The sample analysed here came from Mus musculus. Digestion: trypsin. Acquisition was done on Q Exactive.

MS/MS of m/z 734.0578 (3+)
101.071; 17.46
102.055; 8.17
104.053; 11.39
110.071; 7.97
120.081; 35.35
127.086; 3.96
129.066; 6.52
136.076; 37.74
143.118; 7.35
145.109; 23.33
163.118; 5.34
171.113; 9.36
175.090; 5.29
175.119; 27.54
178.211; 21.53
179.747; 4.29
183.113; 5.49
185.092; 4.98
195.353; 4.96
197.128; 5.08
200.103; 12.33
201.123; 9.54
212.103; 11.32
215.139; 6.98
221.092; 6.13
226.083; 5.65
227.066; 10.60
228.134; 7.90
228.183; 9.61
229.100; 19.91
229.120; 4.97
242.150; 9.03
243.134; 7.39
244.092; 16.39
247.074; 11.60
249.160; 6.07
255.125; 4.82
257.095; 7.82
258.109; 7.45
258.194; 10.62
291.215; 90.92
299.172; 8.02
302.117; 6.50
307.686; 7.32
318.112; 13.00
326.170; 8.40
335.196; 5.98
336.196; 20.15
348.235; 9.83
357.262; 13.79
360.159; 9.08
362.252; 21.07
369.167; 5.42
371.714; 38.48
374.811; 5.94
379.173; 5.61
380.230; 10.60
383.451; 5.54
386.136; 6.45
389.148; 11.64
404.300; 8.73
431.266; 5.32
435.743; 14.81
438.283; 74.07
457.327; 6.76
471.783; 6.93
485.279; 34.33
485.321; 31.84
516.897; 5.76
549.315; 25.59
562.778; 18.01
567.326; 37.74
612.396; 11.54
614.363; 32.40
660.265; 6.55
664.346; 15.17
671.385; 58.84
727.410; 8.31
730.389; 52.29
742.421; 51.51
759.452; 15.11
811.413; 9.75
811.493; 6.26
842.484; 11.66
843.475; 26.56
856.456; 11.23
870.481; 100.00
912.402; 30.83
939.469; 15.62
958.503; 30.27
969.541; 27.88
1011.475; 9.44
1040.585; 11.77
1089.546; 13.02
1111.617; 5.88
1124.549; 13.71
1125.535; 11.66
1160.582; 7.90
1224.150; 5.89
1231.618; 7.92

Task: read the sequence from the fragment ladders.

Precursor m/z 734.0578 at 3+ works out to 2199.152 Da neutral mass.

y series, read from the C-terminus, starting from water plus a proton (19.018):
y1 291.215: +272.197 = K(+144.10)
y2 438.283: +147.068 = F
y3 567.326: +129.043 = E
y4 730.389: +163.063 = Y
y5 843.475: +113.086 = L/I
y6 958.503: +115.028 = D
y7 1089.546: +131.043 = M
y8 1160.582: +71.036 = A
y9 1231.618: +71.036 = A
From: last y ion; to: whole peptide (MH+); difference: 968.54 = a stretch that the mass alone does not identify

b series | from N-terminus | start H+ (1.007):
b1 258.194: +257.187 = L/I with the terminal +144.10
b2 357.262: +99.068 = V
b3 485.321: +128.059 = Q
b4 614.363: +129.042 = E
b5 671.385: +57.022 = G
b6 742.421: +71.036 = A
b7 870.481: +128.060 = Q
b8 969.541: +99.060 = V
b9 1040.585: +71.044 = A
b10 1111.617: +71.032 = A

The peptide matched here is (itraq4)-LVQEGAQVAAMDLYEFK(itraq4); its mass is calculated as 2199.149 Da. Caveat: nothing in these steps tells L from I.

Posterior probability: 99%
Annotation:
- immonium Q, 101.071
- immonium E, 102.055
- immonium M, 104.053
- immonium F, 120.081
- int. GA, 129.066
- immonium Y, 136.076
- int. VA-CO, 143.118
- intact tag, 145.109
- int. VA, 171.113
- int. AQ, 200.103
- int. DL-CO, 201.123
- int. VQ, 228.134
- int. DL, 229.120
- int. VAA, 242.150
- int. MD, 247.074
- int. QE, 258.109
- b(1), 258.194
- y(1), 291.215
- int. AQV, 299.172
- int. AMD, 318.112
- b(2), 357.262
- int. MDL, 360.159
- int. AAMD, 389.148
- y(2), 438.283
- a(3), 457.327
- b(3), 485.321
- y(3)-H2O, 549.315
- y(3), 567.326
- b(4), 614.363
- b(5), 671.385
- y(4), 730.389
- b(6), 742.421
- a(7), 842.484
- y(5), 843.475
- b(7), 870.481
- y(6), 958.503
- b(8), 969.541
- b(9), 1040.585
- y(7), 1089.546
- b(10), 1111.617
- y(8), 1160.582
- y(9), 1231.618